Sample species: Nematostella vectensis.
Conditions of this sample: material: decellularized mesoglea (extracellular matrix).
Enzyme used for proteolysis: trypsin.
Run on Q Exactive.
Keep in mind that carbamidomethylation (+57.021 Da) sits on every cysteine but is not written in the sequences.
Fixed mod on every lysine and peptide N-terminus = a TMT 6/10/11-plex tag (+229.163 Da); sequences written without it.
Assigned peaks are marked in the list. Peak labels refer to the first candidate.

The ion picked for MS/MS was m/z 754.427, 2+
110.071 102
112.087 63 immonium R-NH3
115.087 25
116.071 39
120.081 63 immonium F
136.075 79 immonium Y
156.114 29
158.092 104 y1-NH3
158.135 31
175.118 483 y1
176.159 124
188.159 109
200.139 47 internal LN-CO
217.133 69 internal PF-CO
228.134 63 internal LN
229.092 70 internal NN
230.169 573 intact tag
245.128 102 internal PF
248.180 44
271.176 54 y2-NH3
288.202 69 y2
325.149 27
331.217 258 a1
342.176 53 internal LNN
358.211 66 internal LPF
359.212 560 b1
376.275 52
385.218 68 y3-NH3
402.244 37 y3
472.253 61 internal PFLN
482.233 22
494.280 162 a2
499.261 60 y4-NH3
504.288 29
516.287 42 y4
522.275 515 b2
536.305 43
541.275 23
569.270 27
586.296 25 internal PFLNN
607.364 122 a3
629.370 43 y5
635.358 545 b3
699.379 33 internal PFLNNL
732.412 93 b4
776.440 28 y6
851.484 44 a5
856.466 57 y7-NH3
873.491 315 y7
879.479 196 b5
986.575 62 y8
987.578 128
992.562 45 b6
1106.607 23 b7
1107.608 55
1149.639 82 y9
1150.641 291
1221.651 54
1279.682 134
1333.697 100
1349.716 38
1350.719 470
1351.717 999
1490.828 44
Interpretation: EYLPFLNNLR (confidence 99%)
PTMs: only the fixed ones | Formula: C68[13C]4H111N16[15N]O18 | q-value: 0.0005